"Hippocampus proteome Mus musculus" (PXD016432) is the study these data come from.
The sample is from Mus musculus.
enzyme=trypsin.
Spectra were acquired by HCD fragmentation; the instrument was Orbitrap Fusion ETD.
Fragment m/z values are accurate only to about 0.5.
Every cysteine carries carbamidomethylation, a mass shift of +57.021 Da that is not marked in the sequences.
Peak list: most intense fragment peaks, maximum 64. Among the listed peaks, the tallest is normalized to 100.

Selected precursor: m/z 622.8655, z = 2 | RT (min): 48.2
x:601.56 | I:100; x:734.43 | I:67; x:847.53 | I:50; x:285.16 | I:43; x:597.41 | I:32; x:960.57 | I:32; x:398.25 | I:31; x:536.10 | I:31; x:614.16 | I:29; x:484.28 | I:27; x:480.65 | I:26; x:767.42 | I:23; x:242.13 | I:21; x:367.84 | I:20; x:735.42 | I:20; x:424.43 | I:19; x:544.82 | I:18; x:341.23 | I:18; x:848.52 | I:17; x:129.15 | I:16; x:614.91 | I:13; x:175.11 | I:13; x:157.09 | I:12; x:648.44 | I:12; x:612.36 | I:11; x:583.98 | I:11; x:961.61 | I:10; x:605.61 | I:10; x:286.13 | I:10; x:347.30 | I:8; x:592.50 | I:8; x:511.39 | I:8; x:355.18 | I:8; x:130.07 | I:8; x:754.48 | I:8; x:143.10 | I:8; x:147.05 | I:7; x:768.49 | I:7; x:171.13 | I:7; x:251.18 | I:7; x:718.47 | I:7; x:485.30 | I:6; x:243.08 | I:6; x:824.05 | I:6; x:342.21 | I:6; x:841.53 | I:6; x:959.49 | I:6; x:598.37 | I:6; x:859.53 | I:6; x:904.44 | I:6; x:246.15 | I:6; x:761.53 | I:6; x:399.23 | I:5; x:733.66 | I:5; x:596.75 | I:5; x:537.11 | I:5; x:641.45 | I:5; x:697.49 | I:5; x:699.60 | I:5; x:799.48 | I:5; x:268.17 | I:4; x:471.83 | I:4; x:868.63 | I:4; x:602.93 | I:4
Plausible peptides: {"(+43.01)-LQILHIHTAR": "85%", "something unlisted": "15%"}
Modifications: carbamylation on the N-terminus
Formula: C55H93N19O14
Theoretical neutral mass: 1243.7149 Da
Explained intensity: 57%
Backbone bonds with an ion: 9 of 9
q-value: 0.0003
Organism: Mus musculus
Measured neutral mass: 1243.716 Da
Peak assignments: a1 (129.15); b1 (157.09); y1 (175.11); y2 (246.15); b2-NH3 (268.17); b2 (285.16); y3 (347.30); y6^2 (367.84); b3 (398.25); b3 M+1 (399.23); y7^2 (424.43); y4 (484.28); y4 M+1 (485.30); b4 (511.39); b9^2 or y9-H2O^2 (536.10); y9^2 (544.82); y5 (597.41); y5 M+1 (598.37); precursor-H2O^2 (614.16); b5 (648.44); y6 (734.43); y6 M+1 (735.42); b6 (761.53); y7 (847.53); y7 M+1 (848.52); y8 (960.57); y8 M+1 (961.61)